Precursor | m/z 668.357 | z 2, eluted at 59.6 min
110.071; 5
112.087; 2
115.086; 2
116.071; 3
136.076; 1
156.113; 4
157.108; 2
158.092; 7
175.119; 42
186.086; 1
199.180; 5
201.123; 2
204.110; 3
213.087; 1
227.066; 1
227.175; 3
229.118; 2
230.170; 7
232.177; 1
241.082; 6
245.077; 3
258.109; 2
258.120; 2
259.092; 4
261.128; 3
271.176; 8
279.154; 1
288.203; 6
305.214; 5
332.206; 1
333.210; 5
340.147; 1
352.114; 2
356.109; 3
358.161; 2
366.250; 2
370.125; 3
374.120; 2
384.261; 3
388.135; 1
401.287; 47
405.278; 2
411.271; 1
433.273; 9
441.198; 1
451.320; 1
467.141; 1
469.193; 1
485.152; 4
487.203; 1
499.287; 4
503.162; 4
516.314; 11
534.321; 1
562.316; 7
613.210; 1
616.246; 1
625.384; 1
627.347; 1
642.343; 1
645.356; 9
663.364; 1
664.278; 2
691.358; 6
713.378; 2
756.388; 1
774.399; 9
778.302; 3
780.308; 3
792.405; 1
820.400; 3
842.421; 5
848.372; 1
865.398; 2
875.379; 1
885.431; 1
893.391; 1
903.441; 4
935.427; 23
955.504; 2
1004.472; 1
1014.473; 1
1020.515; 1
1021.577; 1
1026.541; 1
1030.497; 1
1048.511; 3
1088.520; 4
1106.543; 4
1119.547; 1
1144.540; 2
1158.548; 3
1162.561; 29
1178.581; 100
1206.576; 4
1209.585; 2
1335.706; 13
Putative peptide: [TMTpro]-QEEEDLLR - near certain, 99%
Theoretical neutral mass: 1334.7002 Da | Share of listed intensity explained: 54% | Bonds covered: 7 of 7 | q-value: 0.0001 | Source protein: Inhibitor of nuclear factor kappa-B kinase-interacting protein (Ikbip, Q9DBZ1) | Organism: Mus musculus | Measured neutral mass: 1334.699 Da
Fragment ions: 175.119 y1; 288.203 y2; 401.287 y3; 516.314 y4; 645.356 y5; 774.399 y6; 903.441 y7; 433.273 b1; 562.316 b2; 691.358 b3; 820.400 b4; 935.427 b5; 1048.511 b6; 157.108 y1-H2O; 158.092 y1-NH3; 271.176 y2-NH3; 384.261 y3-NH3; 499.287 y4-NH3; 627.347 y5-H2O; 756.388 y6-H2O; 885.431 y7-H2O; 1030.497 b6-H2O; 405.278 a1; 534.321 a2; 663.364 a3; 792.405 a4; 1020.515 a6; 1335.706 precursor; 199.180 internal-LL-CO; 201.123 internal-DL-CO; 227.066 internal-ED-H2O; 227.175 internal-LL; 229.118 internal-DL; 241.082 internal-EE-H2O; 245.077 internal-ED; 259.092 internal-EE; 340.147 internal-EDL-H2O; 356.109 internal-EED-H2O; 358.161 internal-EDL; 370.125 internal-EEE-H2O; 374.120 internal-EED; 388.135 internal-EEE; 487.203 internal-EEDL; 503.162 internal-EEED; 112.087 immonium R-NH3; 305.214 whole tag

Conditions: The sample originates from Mus musculus. The sample: material: chondrocytes; extract: total protein (unenriched); fraction: 04. The proteins were cleaved with trypsin. Spectrometer: Orbitrap Fusion Lumos.